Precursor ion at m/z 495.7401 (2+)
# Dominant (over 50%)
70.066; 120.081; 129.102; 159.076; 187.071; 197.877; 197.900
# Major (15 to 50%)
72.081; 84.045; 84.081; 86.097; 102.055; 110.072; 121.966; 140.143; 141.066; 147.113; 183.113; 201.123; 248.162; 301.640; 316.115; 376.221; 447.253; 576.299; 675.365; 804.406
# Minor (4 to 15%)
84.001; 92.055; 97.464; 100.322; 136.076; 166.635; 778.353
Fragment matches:
b2: 187.071
a2: 159.076
y1-H2O: 129.102
immonium K-NH3: 84.081
y6: 576.299
y7: 675.365
y8: 804.406
immonium E: 102.055
y5: 447.253
immonium V: 72.081
b3: 316.115
y2: 248.162
y1: 147.113
y4: 376.221
immonium E-H2O: 84.045
Peptide candidates:
#1 GEEVEAGATK	confident, 99%
Elemental formula: C40H67N11O18 | Matched intensity: 51% | Bonds covered: 7 of 9 | From protein: Inositol 1,4,5-trisphosphate-gated calcium channel ITPR3 (Itpr3, P70227) | Protein's organism: Mus musculus | Observed mass: 989.466 Da | Order not fixed by the main ion series: G1-E2, G7-A8

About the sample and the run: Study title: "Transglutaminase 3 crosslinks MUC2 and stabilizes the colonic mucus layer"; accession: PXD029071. This sample is of Mus musculus origin. Recorded for this sample: strain: C57BL/6N; material: colonic mucus, MUC2 gel band; genotype: wild type. Protease for the digest: trypsin. For these measurements the instrument was Q Exactive HF and fragmentation was done by HCD.